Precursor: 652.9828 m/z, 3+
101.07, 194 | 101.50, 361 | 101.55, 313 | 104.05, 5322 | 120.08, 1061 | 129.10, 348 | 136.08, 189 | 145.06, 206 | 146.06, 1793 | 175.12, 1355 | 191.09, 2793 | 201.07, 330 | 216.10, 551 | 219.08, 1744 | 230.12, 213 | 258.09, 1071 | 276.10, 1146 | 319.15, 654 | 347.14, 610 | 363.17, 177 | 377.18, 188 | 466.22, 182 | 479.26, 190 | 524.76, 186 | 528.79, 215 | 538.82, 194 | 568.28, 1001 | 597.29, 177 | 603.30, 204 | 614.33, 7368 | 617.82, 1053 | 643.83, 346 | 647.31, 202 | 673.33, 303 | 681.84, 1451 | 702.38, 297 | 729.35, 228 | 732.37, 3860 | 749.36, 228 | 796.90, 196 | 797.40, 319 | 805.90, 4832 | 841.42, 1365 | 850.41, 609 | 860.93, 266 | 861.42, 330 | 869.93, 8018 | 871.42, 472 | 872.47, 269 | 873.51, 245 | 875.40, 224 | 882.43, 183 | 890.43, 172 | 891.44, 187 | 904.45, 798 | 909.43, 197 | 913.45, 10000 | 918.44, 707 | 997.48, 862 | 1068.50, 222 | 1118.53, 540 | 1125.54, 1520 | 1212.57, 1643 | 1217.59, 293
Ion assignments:
  175.12 y1
  614.33 y5
  729.35 y6
  524.76 y8++
  568.28 y9++
  617.82 y10++
  681.84 y11++
  732.37 y12++
  805.90 y13++
  841.42 y14++
  869.93 y15++
  913.45 y16++
  219.08 b2
  276.10 b3
  347.14 b4
  1118.53 y9-NH3
  1217.59 y10-NH3
  673.33 y11-NH3++
  796.90 y13-H2O++
  797.40 y13-NH3++
  860.93 y15-H2O++
  861.42 y15-NH3++
  904.45 y16-H2O++
  201.07 b2-H2O
  258.09 b3-H2O
  191.09 a2
  319.15 a4
  647.31 parent-NH3+++
  145.06 int. SG
  216.10 int. SGA
  230.12 int. TQ
  363.17 int. SGAF
  377.18 int. FTQ
  101.07 Imm-Q
  104.05 Imm-M
  120.08 Imm-F
  136.08 Imm-Y
Ranking:
1. MSGAFTQVSYRDPNVER 99%
Modified residues: none
Molecular formula: C83H129N25O28S
Precursor mass error: +5.4 ppm
Explained intensity: 83%
Backbone bonds with an ion: 12 of 16
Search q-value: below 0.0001
Organism: Nitratidesulfovibrio vulgaris

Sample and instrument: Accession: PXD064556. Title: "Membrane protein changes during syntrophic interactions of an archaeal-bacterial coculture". The study's record names Nitratidesulfovibrio vulgaris str. Hildenborough and Methanococcus maripaludis S2. Conditions of this sample: material: whole cells; medium: CCMA medium, anaerobic, 37 °C; time: stationary phase. The proteins had been digested by trypsin. Instrument: Orbitrap Exploris 480, HCD.